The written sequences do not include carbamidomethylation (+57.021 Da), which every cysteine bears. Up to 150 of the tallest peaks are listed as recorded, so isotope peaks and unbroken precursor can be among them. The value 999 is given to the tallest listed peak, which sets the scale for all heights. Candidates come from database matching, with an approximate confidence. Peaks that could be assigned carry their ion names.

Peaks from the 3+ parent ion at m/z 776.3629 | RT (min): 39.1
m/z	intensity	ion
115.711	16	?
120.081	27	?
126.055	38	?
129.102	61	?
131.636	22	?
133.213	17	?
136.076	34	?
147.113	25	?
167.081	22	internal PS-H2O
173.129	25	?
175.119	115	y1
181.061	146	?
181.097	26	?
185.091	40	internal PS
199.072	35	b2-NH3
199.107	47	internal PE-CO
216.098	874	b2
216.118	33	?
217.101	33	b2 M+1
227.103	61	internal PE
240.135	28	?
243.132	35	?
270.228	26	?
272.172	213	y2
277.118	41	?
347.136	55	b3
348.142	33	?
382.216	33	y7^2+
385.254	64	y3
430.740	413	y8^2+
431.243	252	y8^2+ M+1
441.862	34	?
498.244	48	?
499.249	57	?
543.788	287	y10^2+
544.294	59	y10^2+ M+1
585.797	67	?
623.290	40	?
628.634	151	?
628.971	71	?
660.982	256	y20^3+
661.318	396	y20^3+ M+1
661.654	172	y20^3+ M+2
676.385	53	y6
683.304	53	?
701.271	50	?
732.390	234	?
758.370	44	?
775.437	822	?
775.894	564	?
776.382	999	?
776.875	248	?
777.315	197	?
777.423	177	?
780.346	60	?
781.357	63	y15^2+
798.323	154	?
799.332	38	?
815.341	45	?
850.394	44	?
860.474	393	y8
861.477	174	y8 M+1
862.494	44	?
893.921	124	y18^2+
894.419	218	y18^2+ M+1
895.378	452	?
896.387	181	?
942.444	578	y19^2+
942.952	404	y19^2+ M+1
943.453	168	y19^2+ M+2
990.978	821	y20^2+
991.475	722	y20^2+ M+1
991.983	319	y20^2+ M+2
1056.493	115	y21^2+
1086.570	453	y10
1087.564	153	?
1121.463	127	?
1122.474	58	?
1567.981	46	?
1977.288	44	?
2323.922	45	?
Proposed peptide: SQMPPPAGGTSDDPEPSGPHLPR, 99%
PTMs: none; Precursor error: +0.9 ppm; Cleavages seen: 12 of 22

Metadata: The sample comes from Homo sapiens. Fragmentation mode: HCD.